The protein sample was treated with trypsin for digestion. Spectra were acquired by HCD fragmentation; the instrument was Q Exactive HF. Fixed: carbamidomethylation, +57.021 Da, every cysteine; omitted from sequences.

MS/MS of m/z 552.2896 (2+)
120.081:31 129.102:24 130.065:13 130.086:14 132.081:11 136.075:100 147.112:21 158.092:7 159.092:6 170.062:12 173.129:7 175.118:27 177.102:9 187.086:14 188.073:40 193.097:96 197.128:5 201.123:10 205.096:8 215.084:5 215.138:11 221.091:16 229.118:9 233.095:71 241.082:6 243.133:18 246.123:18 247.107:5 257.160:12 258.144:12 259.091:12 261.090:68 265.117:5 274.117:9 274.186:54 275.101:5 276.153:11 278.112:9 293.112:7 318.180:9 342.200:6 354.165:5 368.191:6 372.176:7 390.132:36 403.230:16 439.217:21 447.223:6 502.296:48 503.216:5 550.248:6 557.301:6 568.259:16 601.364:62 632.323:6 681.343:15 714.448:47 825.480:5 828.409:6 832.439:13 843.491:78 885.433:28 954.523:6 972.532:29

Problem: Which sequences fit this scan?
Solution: {"MEELVVEVR": 0.99}

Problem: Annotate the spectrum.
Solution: 158.092 = y1-NH3; 175.118 = y1; 201.123 = int VE-CO; 215.138 = int EL-CO; 229.118 = int VE; 233.095 = a2; 241.082 = int EE-H2O; 243.133 = int EL; 257.160 = y2-NH3; 259.091 = int EE; 261.090 = b2; 274.186 = y2; 342.200 = int ELV; 354.165 = int EEL-H2O; 372.176 = int EEL; 390.132 = b3; 403.230 = y3; 502.296 = y4; 503.216 = b4; 601.364 = y5; 714.448 = y6; 825.480 = y7-H2O; 843.491 = y7; 954.523 = y8-H2O; 972.532 = y8
Apparently also in the isolation window: GYGFIEYEK (2+), giving 147.112 = y1; 221.091 = b2; 276.153 = y2; 278.112 = b3; 439.217 = y3; 568.259 = y4; 681.343 = y5; 828.409 = y6; 885.433 = y7